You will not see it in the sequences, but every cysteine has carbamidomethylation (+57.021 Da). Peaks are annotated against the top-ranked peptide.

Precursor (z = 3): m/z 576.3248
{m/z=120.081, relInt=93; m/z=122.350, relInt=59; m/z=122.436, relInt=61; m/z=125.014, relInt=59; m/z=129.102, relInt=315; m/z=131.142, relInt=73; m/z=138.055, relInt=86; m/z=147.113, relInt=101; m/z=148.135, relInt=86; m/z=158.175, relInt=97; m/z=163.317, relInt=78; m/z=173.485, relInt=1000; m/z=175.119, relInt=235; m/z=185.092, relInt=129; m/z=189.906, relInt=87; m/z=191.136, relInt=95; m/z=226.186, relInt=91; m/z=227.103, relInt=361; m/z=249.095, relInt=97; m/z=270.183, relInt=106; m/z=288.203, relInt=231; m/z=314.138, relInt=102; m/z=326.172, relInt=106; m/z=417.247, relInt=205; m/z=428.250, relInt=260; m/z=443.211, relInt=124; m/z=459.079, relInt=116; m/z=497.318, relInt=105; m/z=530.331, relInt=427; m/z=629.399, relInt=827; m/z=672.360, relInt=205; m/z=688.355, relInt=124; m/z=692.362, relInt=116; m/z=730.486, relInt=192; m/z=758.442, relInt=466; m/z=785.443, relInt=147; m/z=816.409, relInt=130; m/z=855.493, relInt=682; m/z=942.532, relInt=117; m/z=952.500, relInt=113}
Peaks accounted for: 175.12: y1 +R, 288.20: y2 +L, 417.25: y3 +E, 530.33: y4 +L, 629.40: y5 +V, 758.44: y6 +E, 855.49: y7 +P, 428.25: y7²⁺, 942.53: y8 +S, 672.36: b6, 785.44: b7 +L, 952.50: b9-NH3, 185.09: SP internal, 227.10: PE internal, 314.14: SPE internal, 326.17: PEV internal, 443.21: LEEA internal
Top hit: TKLEEALSPEVLELR [confident]
Modified residues: none
Theoretical neutral mass: 1725.9513 Da
Precursor mass error: +0.8 ppm
Bonds covered: 9 of 14
Stretches of unproven order: T1-A6

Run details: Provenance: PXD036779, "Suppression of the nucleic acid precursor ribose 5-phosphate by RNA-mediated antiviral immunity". Sample species: Homo sapiens. Enzyme: trypsin. The measurements were made on Orbitrap Fusion.